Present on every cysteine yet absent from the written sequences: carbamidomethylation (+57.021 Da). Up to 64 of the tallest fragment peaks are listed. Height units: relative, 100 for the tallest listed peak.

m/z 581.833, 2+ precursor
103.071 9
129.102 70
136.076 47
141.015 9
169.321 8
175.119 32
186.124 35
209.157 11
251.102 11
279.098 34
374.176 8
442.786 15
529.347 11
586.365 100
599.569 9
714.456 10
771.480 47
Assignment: YDLGKGAAVIR
ID confidence: almost certain
Modified residues: none | Theoretical neutral mass: 1161.6506 Da | Share of listed intensity explained: 75% | Bond coverage: 6 of 10 | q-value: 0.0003 | Protein: Agrin (AGRN, O00468) | Taxon: Homo sapiens | Neutral mass: 1161.651 Da | Order not shown by the fragments: Y1-D2, A7-I10
Peak assignments:
175.119,y1 +R
529.347,y5
586.365,y6 +G
714.456,y7 +K
771.480,y8 +G
442.786,y9^2+ +L
279.098,b2 +YD
374.176,b3-18
251.102,a2
186.124,int(GK)
136.076,imm. Y

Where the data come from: Sample: Homo sapiens. The study asks whether proteolytic degradation of podocyte cytoskeletal proteins in kidneys donated after brain death relates to post-transplant graft dysfunction. Pooled donor kidney biopsies from suboptimal and good outcome groups were separated by SDS-PAGE, and gel lanes were cut into slices for protein topography and migration analysis (PROTOMAP). Each pool was run in two aliquot lanes. Sample conditions: run type: fraction series; material: kidney cortex biopsy, pooled; fraction: gel slice 03. Enzymatic digestion was performed using trypsin. Measurements were performed with Q Exactive HF as the instrument.